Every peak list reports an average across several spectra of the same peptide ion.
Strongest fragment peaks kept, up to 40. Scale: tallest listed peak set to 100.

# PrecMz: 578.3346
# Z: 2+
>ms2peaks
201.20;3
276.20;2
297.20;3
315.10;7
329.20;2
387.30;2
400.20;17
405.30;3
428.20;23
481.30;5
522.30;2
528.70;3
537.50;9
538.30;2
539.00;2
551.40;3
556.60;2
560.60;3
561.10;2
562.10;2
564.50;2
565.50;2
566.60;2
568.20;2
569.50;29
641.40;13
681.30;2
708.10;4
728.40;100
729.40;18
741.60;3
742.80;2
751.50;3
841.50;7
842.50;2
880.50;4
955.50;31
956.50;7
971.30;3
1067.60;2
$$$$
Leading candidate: VTNIPLLEEK, probability 99%
Mods: none
Chemical formula: C52H90N12O17
Monoisotopic mass: 1154.6547 Da
Explained intensity: 79%
Organism: Schizosaccharomyces pombe
Order not fixed by the main ion series: P5-L7, E9-K10
Ions assigned: 201.20: b2 | 276.20: y2 | 297.20: b3-H2O | 315.10: b3 | 387.30: y3-H2O | 400.20: a4 | 405.30: y3 | 428.20: b4 | 528.70: y9++ | 569.50: precursor-H2O++ | 728.40: y6 | 729.40: y6 M+1 | 751.50: b7 | 841.50: y7 | 842.50: y7 M+1 | 880.50: b8 | 955.50: y8 | 956.50: y8 M+1

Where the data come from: Sample: Schizosaccharomyces pombe. The experiment used CID for fragmentation. MS2 resolution: low (0.5 m/z tolerance).